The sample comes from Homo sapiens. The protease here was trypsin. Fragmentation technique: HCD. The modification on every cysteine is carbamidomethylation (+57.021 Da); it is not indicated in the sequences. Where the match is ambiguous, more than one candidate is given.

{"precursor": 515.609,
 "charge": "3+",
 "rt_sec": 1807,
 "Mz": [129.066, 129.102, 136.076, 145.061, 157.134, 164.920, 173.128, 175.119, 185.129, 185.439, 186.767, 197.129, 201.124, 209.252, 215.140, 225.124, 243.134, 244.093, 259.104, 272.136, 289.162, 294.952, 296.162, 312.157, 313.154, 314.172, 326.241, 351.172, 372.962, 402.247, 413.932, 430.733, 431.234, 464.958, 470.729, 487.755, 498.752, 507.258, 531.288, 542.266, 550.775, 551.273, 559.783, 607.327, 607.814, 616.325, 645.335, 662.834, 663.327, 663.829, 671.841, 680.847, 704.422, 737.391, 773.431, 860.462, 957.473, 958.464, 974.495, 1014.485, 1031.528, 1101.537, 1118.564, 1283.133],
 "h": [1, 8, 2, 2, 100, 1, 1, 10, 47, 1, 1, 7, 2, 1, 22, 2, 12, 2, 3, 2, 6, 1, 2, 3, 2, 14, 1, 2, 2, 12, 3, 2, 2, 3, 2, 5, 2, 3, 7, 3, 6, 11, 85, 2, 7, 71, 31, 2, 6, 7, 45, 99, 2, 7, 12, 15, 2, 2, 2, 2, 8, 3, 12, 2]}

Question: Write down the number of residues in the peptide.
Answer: It contains 14 residues.

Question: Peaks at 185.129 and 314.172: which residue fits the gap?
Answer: Taking the difference yields 129.043, in agreement with glutamate (E), residue mass 129.043.

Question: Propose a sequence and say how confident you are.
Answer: ALELSGNSKNELNR 0.99

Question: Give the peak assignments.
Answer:
145.06 internal-SG
157.13 a2
173.13 internal-LS-CO
175.12 y1
185.13 b2
201.12 internal-LS
215.14 internal-LE-CO
225.12 internal-LE-H2O
243.13 internal-LE
244.09 internal-NE
259.10 internal-SGN
272.14 y2-NH3
289.16 y2
296.16 b3-H2O
314.17 b3
402.25 y3
430.73 y7++
487.76 y8++
507.26 y9-H2O++
531.29 y4
550.78 y10-H2O++
551.27 y10-NH3++
559.78 y10++
607.81 y11-NH3++
616.33 y11++
645.34 y5
671.84 y12-H2O++
680.85 y12++
737.39 y13++
773.43 y6
860.46 y7
957.47 y8-NH3
974.50 y8
1031.53 y9
1101.54 y10-NH3
1118.56 y10

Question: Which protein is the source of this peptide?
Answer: Cadherin-6 (CDH6, P55285), residues 37 to 50.

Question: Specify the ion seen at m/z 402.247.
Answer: Peak at m/z 402.247, assigned y3: the last 3 residues (LNR), charge 1+.

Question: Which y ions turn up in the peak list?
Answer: y1, y2, y3, y4, y5, y6, y7, y8, y9, y10, y11, y12 and y13.

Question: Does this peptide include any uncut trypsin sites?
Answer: Total missed: 1 (after K9).